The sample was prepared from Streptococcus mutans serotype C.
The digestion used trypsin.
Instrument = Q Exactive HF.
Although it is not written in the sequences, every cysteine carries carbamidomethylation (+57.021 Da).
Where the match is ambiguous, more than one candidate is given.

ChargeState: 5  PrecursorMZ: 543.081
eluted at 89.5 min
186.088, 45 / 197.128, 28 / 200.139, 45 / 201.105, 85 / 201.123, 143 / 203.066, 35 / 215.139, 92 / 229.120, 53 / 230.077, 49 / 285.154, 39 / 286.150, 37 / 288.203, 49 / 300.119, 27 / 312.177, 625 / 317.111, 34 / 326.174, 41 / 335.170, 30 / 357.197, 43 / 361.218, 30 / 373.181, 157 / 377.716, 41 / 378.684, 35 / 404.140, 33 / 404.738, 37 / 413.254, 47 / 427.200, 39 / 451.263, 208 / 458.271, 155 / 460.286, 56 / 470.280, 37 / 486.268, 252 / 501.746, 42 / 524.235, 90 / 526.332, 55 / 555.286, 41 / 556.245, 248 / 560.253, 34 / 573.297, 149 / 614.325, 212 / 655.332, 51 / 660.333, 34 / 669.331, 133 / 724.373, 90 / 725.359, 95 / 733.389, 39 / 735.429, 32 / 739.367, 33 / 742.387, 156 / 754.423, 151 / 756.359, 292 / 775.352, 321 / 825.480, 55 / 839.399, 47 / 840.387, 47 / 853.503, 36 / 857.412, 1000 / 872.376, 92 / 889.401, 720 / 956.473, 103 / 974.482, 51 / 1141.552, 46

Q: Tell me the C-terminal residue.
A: Arginine, symbol R.

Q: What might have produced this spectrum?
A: RESISSDNIPMKLVNAVTSIEDHR [confident]

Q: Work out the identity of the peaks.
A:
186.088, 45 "y4^3" / 197.128, 28 "?" / 200.139, 45 "?" / 201.105, 85 "?" / 201.123, 143 "internal SI" / 203.066, 35 "internal SD" / 215.139, 92 "?" / 229.120, 53 "?" / 230.077, 49 "internal DN" / 285.154, 39 "internal VNA" / 286.150, 37 "b2" / 288.203, 49 "?" / 300.119, 27 "?" / 312.177, 625 "y2" / 317.111, 34 "?" / 326.174, 41 "?" / 335.170, 30 "y5^2" / 357.197, 43 "internal PMK" / 361.218, 30 "?" / 373.181, 157 "b3" / 377.716, 41 "?" / 378.684, 35 "y6^2" / 404.140, 33 "internal SSDN" / 404.738, 37 "?" / 413.254, 47 "?" / 427.200, 39 "y3" / 451.263, 208 "?" / 458.271, 155 "a4" / 460.286, 56 "?" / 470.280, 37 "internal IPMK" / 486.268, 252 "b4" / 501.746, 42 "b9^2" / 524.235, 90 "?" / 526.332, 55 "?" / 555.286, 41 "b5-H2O" / 556.245, 248 "y4" / 560.253, 34 "?" / 573.297, 149 "b5" / 614.325, 212 "?" / 655.332, 51 "?" / 660.333, 34 "b6" / 669.331, 133 "y5" / 724.373, 90 "?" / 725.359, 95 "?" / 733.389, 39 "?" / 735.429, 32 "?" / 739.367, 33 "?" / 742.387, 156 "?" / 754.423, 151 "?" / 756.359, 292 "y6" / 775.352, 321 "b7" / 825.480, 55 "?" / 839.399, 47 "y7-H2O" / 840.387, 47 "y7-NH3" / 853.503, 36 "?" / 857.412, 1000 "y7" / 872.376, 92 "b8-NH3" / 889.401, 720 "b8" / 956.473, 103 "y8" / 974.482, 51 "?" / 1141.552, 46 "y10"
Another precursor seems to contribute: ELTTDLVDQYYIR (3+), giving 288.203 is y2, 451.263 is y3, 560.253 is b5, 614.325 is y4, 742.387 is y5